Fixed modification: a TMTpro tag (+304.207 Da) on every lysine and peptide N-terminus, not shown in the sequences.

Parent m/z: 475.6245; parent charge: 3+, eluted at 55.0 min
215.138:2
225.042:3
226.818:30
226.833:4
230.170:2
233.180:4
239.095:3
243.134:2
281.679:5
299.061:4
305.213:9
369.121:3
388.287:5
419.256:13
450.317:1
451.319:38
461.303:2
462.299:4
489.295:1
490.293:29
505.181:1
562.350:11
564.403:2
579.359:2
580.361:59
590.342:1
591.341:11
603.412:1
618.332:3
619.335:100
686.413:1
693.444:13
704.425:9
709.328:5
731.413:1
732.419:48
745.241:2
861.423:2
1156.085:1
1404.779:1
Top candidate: NAELIEK (confidence 0.98)
Modifications: only the fixed ones
Elemental formula: C51[13C]14H111N11[15N]4O19
Calculated mass: 1423.8532 Da
Mass error: -1.1 ppm
Intensity explained: 80%
Cleavages seen: 6 of 6
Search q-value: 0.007
Protein: FHA domain-containing protein (AZI87_15825, A0A162FY42)
Protein's organism: Bdellovibrio bacteriovorus
Precursor neutral mass: 1423.852 Da
Labelled peaks: 451.319 y_1 +K, 580.361 y_2 +E, 693.444 y_3 +I, 419.256 b_1 +N, 490.293 b_2 +A, 619.335 b_3 +E, 732.419 b_4 +L, 562.350 y_2-H2O, 281.679 y_2-H2O^2, 462.299 a_2, 591.341 a_3, 704.425 a_4, 215.138 EL-CO internal, 243.134 EL internal, 305.213 whole tag

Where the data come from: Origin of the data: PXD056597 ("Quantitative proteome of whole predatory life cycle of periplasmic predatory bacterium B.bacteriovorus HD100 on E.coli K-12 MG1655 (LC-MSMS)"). The biological source of the sample is Bdellovibrio bacteriovorus HD100. Recorded for this sample: strain: HD100 and K-12 MG1655; material: cell pellet; genotype: wild type; medium: Ca/HEPES buffer. Protease: trypsin. Acquired on Orbitrap Fusion Lumos.